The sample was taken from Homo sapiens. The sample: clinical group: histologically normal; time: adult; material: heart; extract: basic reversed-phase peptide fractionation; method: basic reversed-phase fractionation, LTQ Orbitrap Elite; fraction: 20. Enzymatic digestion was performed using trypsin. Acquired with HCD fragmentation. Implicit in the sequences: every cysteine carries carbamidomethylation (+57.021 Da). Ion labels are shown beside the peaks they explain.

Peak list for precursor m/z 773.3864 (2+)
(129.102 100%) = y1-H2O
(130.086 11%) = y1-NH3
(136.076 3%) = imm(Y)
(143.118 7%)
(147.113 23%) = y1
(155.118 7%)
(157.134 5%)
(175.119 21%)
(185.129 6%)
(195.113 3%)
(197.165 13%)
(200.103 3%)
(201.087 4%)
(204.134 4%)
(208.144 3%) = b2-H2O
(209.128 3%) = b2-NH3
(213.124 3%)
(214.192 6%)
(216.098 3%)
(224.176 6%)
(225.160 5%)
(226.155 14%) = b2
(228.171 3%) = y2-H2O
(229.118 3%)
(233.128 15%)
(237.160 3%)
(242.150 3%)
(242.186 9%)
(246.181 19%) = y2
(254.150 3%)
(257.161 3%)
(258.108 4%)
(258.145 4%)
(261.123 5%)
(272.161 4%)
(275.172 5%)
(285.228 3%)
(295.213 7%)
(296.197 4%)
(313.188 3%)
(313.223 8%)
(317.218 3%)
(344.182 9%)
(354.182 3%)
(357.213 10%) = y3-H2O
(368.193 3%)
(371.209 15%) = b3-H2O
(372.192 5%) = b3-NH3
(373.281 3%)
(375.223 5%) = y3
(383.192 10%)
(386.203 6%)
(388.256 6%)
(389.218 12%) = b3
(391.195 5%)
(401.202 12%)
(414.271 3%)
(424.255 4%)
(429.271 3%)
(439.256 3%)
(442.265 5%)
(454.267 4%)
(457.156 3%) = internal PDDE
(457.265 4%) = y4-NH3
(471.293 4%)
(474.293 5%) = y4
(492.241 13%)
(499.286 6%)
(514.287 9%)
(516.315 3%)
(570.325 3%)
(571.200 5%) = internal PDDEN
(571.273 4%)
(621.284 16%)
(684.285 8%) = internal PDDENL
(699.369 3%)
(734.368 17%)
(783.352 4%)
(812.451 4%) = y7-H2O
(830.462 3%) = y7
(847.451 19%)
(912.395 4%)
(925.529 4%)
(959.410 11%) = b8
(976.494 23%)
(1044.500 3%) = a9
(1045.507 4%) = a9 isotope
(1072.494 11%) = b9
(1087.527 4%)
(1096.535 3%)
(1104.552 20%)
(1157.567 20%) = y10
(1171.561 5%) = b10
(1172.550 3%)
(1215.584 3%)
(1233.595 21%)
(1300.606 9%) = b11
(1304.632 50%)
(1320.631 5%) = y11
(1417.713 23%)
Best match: KPYPDDENLVEVK (90%)
Modifications: none; Chemical formula: C69H108N16O24; Theoretical neutral mass: 1544.7722 Da; Precursor mass error: -9.0 ppm; Explained intensity: 39%; Measured neutral mass: 1544.758 Da; Order not shown by the fragments: K1-P2, P4-D6, E7-N8